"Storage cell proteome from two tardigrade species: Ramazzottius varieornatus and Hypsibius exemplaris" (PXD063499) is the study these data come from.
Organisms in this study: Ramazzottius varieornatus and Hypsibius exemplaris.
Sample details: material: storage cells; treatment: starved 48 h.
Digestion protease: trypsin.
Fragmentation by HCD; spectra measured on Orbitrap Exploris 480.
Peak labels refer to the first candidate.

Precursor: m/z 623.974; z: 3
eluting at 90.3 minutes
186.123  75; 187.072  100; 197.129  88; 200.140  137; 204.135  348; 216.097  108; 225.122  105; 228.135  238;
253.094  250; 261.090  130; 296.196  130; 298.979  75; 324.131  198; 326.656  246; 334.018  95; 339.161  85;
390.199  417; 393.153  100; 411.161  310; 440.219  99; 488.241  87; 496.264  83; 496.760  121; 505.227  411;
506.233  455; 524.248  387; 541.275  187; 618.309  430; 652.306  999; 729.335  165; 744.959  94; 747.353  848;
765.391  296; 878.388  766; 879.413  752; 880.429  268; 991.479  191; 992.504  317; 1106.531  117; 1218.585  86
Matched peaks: 204.135 (y2+ +GK), 390.199 (y4+ +GE), 505.227 (y5+ +D), 618.309 (y6+ +L), 747.353 (y7+ +E), 878.388 (y8+ +M), 991.479 (y9+ +L), 253.094 (b2+ +DH), 324.131 (b3+ +A), 411.161 (b4+ +S), 524.248 (b5+ +I), 652.306 (b6+ +Q), 326.656 (b6++), 765.391 (b7+ +L), 440.219 (b8++ +N), 992.504 (b9+ +L), 496.760 (b9++), 186.123 (y2-H2O+), 729.335 (y7-H2O+), 393.153 (b4-H2O+), 506.233 (b5-H2O+), 488.241 (b9-NH3++), 1106.531 (b10-NH3+), 187.072 (int(GE)), 200.140 (int(LN-CO)), 228.135 (int(LN)), 261.090 (int(ME))
Possible peptides: {"DHASIQLNLMELDGEGK": 0.99}
Mods: none; Matched intensity: 79%; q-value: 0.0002; Taxon: Ramazzottius varieornatus; Measured neutral mass: 1868.900 Da; Order not fixed by the main ion series: D1-H2, G14-E15, G16-K17